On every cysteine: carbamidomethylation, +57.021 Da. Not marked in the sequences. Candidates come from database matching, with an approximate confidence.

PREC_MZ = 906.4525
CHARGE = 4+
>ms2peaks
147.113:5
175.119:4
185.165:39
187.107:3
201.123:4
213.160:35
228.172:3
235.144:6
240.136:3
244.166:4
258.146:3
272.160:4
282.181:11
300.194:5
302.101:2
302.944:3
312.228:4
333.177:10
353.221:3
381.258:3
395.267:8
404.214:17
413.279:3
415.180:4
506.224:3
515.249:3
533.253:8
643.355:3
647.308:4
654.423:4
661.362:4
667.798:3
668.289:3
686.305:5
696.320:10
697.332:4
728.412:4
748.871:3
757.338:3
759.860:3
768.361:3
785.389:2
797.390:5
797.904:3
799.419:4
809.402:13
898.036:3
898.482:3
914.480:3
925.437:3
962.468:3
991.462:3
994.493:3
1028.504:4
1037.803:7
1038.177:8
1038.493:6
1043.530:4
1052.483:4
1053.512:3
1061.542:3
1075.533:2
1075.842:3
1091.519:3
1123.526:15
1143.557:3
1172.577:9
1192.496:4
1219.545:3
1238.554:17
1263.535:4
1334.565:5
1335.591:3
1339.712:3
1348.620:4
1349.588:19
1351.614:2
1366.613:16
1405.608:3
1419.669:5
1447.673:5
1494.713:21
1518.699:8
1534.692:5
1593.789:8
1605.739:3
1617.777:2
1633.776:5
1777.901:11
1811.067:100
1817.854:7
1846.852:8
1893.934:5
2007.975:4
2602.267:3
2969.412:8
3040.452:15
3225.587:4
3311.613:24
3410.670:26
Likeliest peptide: VLVSLAAGGRDEGNYLDDALVKQDAQDLYEAGEK
Probability: 99%
Alternative assignments: none
Modifications: none
Formula: C156H248N42O57
Calculated monoisotopic mass: 3621.7798 Da
Mass error: +0.3 ppm
Share of listed intensity explained: 57%
Bonds covered: 21 of 33
Peaks accounted for: 185.165 -> a2+, 213.160 -> b2+, 3410.670 -> y32+, 3311.613 -> y31+, 1494.713 -> y13+, 1349.588 -> y12-NH3+, 404.214 -> y4+, 1238.554 -> y11+, 1366.613 -> y12+, 1123.526 -> y10+, 3040.452 -> y28+, 809.402 -> y7+, 1777.901 -> y16+, 282.181 -> internal LVS-H2O, 333.177 -> y3+, 696.320 -> y6+, 1593.789 -> y14+, 533.253 -> y5+, 2969.412 -> y27+, 1037.803 -> y29+++, 1447.673 -> y26-H2O++, 147.113 -> y1+, 300.194 -> internal LVS, 1419.669 -> y25-NH3++, 797.390 -> y14++, 1052.483 -> y9+, 654.423 -> b7+, 201.123 -> internal SL, 312.228 -> b3+, 2007.975 -> y18+, 272.160 -> internal SLA, 415.180 -> internal LDDA, 1348.620 -> y12-H2O+, 799.419 -> b16-H2O++, 506.224 -> internal NYLD, 413.279 -> internal LVSL, 187.107 -> internal VS, 258.146 -> y2-H2O+, 515.249 -> y5-H2O+, 228.172 -> internal VK, 1339.712 -> b14+, 1075.533 -> y30+++, 302.101 -> internal DEG

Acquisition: Taxon: Cricetulus griseus. The study asks why mutant Chinese hamster ovary cells (CHO-MG) take up less polyamine and resist the polyamine synthesis inhibitor MGBG. Label-free membrane proteomics compared four biological replicates each of wild-type CHO and CHO-MG cells, alongside genome sequencing and knockdown or complementation of ATP13A3. The sample: strain: CHO cells; material: cells; extract: membrane fraction. Enzymatic digestion was performed using trypsin. Instrument: Q Exactive HF. The peak lists were processed by MaxQuant, which moves fragments of known charge to their 1+ m/z.